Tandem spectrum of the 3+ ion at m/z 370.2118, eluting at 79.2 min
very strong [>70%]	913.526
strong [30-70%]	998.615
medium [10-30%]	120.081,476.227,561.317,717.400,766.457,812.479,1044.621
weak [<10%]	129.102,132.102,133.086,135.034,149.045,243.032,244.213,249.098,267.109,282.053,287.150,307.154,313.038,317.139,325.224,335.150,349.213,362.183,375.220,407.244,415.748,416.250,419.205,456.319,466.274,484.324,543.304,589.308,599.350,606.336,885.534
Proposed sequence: FRDGLKLM(ox)L 99%
Modified residues: oxidation on M8
Formula: C50H85N13O13S
Theoretical neutral mass: 1107.6111 Da
Matched intensity: 52%
Cleavages seen: 6 of 8
Peak identities:
y1: 132.10
b3: 419.21
b4: 476.23
b5: 589.31
b6: 717.40
b7++: 415.75
y4-CH4SO: 456.32
b2-NH3: 287.15
b7-H2O: 812.48
b8-CH4SO: 913.53
a5: 561.32
immonium F: 120.08

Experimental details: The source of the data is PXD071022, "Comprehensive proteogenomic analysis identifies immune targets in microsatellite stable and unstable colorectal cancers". The material is from Homo sapiens. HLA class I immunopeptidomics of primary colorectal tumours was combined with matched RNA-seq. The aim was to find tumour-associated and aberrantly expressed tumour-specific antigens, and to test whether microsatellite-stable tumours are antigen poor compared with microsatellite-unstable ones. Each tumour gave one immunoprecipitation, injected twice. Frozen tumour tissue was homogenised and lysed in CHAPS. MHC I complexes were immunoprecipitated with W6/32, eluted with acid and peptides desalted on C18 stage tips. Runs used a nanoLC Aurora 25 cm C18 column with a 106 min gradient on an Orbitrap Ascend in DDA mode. Conditions of this sample: material: primary tumor tissue (colon); clinical group: colorectal adenocarcinoma; extract: HLA class I peptides (W6/32 immunoprecipitation). Keep in mind that nobody digested this sample with a protease before measuring it. The experiment used Orbitrap Ascend as its mass spectrometer.